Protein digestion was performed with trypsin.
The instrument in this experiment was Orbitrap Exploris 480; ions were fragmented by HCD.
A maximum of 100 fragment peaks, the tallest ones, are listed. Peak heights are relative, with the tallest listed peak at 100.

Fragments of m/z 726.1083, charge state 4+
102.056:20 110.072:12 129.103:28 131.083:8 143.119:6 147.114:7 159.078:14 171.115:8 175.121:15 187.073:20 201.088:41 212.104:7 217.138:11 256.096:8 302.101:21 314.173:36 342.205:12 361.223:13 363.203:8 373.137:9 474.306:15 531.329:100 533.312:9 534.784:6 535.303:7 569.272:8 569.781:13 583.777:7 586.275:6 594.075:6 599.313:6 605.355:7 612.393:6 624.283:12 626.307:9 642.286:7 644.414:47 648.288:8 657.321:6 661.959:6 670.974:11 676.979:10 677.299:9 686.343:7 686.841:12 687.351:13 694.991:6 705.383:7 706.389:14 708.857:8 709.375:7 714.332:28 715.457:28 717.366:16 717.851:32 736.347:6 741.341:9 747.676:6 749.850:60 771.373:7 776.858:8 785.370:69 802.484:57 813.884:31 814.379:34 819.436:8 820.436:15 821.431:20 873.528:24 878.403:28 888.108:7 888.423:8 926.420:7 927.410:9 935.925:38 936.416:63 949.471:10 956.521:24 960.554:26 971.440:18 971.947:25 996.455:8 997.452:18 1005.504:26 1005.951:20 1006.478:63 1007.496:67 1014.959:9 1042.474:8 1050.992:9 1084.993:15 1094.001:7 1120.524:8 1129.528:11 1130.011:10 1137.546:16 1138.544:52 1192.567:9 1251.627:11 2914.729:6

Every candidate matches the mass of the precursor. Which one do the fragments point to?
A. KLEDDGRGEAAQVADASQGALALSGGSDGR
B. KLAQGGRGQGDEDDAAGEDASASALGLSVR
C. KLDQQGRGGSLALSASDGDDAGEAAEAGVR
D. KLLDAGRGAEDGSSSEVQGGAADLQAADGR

It is B, KLAQGGRGQGDEDDAAGEDASASALGLSVR.

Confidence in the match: almost certain
Assignments:
* 102.056 = imm(E)
* 175.121 = y1
* 302.101 = int GDE
* 361.223 = y3
* 373.137 = int DDAA
* 474.306 = y4
* 531.329 = y5
* 534.784 = b11^2
* 599.313 = b12^2
* 624.283 = b19^3
* 644.414 = y6
* 676.979 = b21^3
* 714.332 = b14^2
* 715.457 = y7
* 741.341 = b15-NH3^2
* 749.850 = b15^2
* 776.858 = b16-NH3^2
* 785.370 = b16^2
* 802.484 = y8
* 813.884 = b17^2
* 814.379 = b17^2+i
* 873.528 = y9
* 878.403 = b18^2
* 927.410 = b19-NH3^2
* 935.925 = b19^2
* 960.554 = y10
* 971.440 = b20^2
* 971.947 = b20^2+i
* 1005.951 = b21-H2O^2
* 1014.959 = b21^2
* 1084.993 = b23-H2O^2
* 1094.001 = b23^2
* 1120.524 = b24-H2O^2
* 1129.528 = b24^2